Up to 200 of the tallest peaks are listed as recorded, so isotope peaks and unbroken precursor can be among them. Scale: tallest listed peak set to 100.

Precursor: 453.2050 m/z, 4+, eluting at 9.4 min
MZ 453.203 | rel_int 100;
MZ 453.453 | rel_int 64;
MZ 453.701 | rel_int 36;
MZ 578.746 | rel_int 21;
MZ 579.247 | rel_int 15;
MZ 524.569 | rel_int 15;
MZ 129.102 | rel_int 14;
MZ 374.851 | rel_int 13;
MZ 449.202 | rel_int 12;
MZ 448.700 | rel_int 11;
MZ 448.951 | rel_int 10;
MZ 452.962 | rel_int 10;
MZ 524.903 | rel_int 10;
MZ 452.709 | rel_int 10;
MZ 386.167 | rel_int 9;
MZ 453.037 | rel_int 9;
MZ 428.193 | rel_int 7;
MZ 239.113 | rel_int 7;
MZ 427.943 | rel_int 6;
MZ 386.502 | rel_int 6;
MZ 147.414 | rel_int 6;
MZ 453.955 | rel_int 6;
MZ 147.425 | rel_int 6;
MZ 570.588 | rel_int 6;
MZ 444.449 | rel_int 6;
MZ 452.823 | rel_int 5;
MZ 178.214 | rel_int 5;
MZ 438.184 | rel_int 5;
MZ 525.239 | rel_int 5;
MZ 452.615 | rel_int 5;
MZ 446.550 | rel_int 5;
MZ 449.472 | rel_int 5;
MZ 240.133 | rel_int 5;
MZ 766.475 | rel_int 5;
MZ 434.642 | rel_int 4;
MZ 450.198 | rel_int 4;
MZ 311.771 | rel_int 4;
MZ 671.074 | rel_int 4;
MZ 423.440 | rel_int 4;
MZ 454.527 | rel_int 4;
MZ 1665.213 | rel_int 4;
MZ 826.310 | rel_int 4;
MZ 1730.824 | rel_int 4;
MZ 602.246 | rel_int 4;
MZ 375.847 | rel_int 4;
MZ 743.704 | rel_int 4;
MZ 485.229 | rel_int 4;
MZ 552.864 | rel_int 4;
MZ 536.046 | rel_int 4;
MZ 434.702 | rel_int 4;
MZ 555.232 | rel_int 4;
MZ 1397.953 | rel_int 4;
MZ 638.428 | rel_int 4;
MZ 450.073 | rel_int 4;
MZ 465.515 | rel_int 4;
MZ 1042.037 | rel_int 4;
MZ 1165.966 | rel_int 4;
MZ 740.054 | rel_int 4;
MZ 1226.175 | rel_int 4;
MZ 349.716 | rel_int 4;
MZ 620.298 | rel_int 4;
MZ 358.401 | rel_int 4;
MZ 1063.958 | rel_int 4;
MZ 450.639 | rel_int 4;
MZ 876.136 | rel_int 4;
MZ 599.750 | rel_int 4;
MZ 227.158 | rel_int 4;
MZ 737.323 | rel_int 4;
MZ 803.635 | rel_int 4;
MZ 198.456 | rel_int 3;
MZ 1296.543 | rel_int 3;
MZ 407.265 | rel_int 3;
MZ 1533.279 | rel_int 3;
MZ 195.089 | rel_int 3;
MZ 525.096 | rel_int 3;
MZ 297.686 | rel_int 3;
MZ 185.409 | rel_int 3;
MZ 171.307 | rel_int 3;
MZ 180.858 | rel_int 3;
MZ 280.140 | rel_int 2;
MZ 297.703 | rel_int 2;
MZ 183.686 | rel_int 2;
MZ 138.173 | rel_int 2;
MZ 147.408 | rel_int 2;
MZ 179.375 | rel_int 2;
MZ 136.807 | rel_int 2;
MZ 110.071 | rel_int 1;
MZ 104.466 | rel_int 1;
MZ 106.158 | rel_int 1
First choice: THTGEKPYRC(+57.02)SEC(+57.02)GK [tentative]
Measured neutral mass: 1808.791 Da
Labelled peaks: 453.203 prec++++, 453.453 prec++++ isotope, 453.701 prec++++ 2nd isotope, 578.746 y9++, 579.247 y9++ isotope, 524.569 y13+++, 129.102 y1-H2O+, 449.202 prec-NH3++++ isotope, 448.700 prec-H2O++++, 448.951 prec-NH3++++, 524.903 y13+++ isotope, 386.167 y9+++, 428.193 y14++++ isotope, 239.113 b2+, 427.943 y14++++, 386.502 y9+++ isotope, 453.955 prec++++ 3rd isotope, 525.239 y13+++ 2nd isotope, 555.232 b14+++, 110.071 H immonium

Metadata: Conditions of this sample: run type: standard. Fragmented using HCD. Material: synthetic peptides.